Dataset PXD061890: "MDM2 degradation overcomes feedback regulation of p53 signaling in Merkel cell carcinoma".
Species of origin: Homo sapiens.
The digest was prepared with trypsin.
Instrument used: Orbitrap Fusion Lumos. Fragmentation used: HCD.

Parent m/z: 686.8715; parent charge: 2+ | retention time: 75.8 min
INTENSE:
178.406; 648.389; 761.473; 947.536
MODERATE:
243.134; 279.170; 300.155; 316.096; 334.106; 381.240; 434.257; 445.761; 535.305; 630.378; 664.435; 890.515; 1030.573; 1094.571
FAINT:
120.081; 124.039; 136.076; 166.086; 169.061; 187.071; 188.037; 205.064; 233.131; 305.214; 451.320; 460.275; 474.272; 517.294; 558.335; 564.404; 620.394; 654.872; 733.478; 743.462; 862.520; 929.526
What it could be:
1) (tmtpro)-ETLLEGM(ox)LF (prob. 99%)
Modified residues: a TMTpro tag on the N-terminus and oxidation on M7
Precursor mass error: +0.3 ppm
Cleavages seen: 8 of 8
From protein: Low density lipoprotein receptor adapter protein 1 (LDLRAP1, Q5SW96)
Protein positions: 40-48
Protein's organism: Homo sapiens
Cleavage: one end was not made by the enzyme
Order not shown by the fragments: none
Annotation:
m/z 120.081: immonium F
m/z 166.086: y1
m/z 169.061: int. EG-H2O
m/z 187.071: int. EG
m/z 205.064: int. GM(ox)
m/z 243.134: int. LE
m/z 279.170: y2
m/z 300.155: int. LEG
m/z 305.214: tag ion
m/z 316.096: int. EGM(ox)-H2O
m/z 334.106: int. EGM(ox)
m/z 434.257: b1
m/z 517.294: b2-H2O
m/z 535.305: b2
m/z 620.394: a3
m/z 630.378: b3-H2O
m/z 648.389: b3
m/z 654.872: precursor-CH4SO++
m/z 733.478: a4
m/z 743.462: b4-H2O
m/z 761.473: b4
m/z 862.520: a5
m/z 890.515: b5
m/z 929.526: b6-H2O
m/z 947.536: b6
m/z 1030.573: b7-CH4SO
m/z 1094.571: b7